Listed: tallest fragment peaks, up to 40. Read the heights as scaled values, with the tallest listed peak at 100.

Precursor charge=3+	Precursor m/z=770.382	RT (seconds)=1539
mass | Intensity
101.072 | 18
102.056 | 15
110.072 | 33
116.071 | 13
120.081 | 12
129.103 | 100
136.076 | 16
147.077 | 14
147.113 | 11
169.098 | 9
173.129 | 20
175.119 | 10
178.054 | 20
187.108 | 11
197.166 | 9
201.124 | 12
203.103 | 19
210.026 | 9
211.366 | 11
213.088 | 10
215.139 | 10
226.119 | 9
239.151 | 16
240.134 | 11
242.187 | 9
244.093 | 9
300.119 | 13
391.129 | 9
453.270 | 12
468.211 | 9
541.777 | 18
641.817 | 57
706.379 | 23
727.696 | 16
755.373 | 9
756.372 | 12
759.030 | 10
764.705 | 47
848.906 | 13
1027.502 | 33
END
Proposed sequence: VRDLEGELDAEQRRHQETQ (prob. 90%)
Calculated monoisotopic mass: 2308.1156 Da
Annotated peaks: 101.072: immonium Q, 102.056: immonium E, 110.072: immonium H, 147.077: y1, 239.151: b2-NH3, 541.777: y8++, 641.817: y10++, 756.372: b13++, 764.705: prec-NH3+++, 848.906: y14++, 1027.502: b9

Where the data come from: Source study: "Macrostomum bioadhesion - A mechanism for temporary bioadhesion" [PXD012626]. The sample was obtained from Macrostomum lignano. The sample: strain: DV1; material: tail tissue; extract: deglycosylated. The protein sample was treated with Lys-N for digestion. Data were collected with HCD fragmentation on Q Exactive.